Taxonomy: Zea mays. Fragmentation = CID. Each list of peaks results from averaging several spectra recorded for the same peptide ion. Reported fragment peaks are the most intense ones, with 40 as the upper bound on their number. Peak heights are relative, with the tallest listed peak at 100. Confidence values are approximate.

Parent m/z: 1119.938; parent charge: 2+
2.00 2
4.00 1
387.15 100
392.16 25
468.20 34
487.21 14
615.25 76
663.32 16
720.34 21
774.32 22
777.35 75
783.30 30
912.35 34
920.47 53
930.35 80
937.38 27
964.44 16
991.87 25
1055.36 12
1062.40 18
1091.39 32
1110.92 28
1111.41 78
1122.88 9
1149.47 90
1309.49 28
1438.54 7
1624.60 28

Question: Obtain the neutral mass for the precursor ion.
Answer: Taking the proton mass 1.00728 off the m/z and then multiplying by 2 gives 2237.861 Da.

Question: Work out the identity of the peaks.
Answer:
- 392.16: y3+ +C(+57.02)GR
- 663.32: y6+ +TGL
- 720.34: y7+ +G
- 777.35: y8+ +G
- 937.38: y9+ +C(+57.02)
- 1149.47: y11+ +PD
- 1309.49: y12+ +C(+57.02)
- 1438.54: y13+ +E
- 1624.60: y15+ +GE
- 387.15: b3+ +EEQ
- 615.25: b5+ +VE
- 930.35: b8+ +GEE
- 468.20: b4-H2O+
- 783.30: b7-H2O+
- 912.35: b8-H2O+
- 1110.92: precursor-H2O++
- 1111.41: precursor-NH3++

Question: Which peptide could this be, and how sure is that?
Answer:
#1 EEQVEGEEC(+57.02)PDC(+57.02)GGTGLC(+57.02)GR | confident

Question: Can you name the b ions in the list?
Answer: b3, b5 and b8.

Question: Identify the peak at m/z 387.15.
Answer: The signal at m/z 387.15 corresponds to b3+, namely the first 3 residues (EEQ), charge 1+.

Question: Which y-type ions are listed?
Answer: y3, y6, y7, y8, y9, y11, y12, y13 and y15.